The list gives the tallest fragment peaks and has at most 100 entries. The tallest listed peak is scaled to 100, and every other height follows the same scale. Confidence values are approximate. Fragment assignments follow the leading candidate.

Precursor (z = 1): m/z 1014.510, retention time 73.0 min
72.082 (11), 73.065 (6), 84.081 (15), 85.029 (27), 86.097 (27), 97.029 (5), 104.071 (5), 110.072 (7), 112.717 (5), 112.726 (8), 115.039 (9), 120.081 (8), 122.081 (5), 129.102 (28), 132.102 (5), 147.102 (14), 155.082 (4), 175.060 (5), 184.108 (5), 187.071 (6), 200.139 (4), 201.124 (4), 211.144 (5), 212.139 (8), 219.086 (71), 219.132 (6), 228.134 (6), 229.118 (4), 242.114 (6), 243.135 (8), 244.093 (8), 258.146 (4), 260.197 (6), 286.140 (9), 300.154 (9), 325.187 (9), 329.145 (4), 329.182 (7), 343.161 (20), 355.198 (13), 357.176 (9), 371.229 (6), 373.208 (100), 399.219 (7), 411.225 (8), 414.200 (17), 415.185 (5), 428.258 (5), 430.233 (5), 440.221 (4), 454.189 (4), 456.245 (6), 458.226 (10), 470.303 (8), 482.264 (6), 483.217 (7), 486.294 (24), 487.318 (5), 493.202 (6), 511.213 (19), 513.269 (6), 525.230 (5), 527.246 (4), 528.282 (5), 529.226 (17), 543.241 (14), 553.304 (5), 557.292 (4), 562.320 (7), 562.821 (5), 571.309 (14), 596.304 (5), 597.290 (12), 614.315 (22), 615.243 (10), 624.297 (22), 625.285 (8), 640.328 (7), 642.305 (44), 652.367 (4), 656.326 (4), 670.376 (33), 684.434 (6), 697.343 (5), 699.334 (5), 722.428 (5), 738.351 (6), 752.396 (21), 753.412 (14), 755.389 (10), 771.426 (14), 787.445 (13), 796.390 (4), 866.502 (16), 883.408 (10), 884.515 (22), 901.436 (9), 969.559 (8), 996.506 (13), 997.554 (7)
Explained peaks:
| m/z | ion |
|---|---|
| 373.208 | y4 |
| 642.305 | b7 |
| 86.097 | L/I immonium |
| 486.294 | y5 |
| 624.297 | b7-H2O |
| 614.315 | a7 |
| 343.161 | b4 |
| 511.213 | b6-H2O |
| 529.226 | b6 |
| 414.200 | b5 |
| 355.198 | y4-H2O |
| 996.506 | prec-H2O |
| 72.082 | V immonium |
| 883.408 | b10 |
| 300.154 | int. ADL |
| 357.176 | int. EVGA |
| 286.140 | b3 |
| 244.093 | int. GAD |
| 242.114 | int. PGS |
| 219.132 | y2 |
| 228.134 | int. VGA |
| 187.071 | b2 |
| 132.102 | y1 |
| 201.124 | y2-H2O |
| 796.390 | b9 |
| 258.146 | a3 |
Peptide: GEVGADLPGSL, probability 99%
Modifications: none
Chemical formula: C43H71N11O17
Calculated mass: 1013.5029 Da
Share of listed intensity explained: 39%
Bond coverage: 8 of 10

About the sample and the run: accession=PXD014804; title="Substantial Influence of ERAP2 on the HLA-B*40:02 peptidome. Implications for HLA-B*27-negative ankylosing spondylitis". In terms of species, the sample is from Homo sapiens. Sample conditions: strain: HMy2.C1R transfected with HLA-B*40:02; material: B lymphoblastoid cells; extract: HLA class I-bound peptides (W6/32 immunoaffinity, acid elution). No digest: the peptides were measured without adding a protease. Setup: Q Exactive, HCD.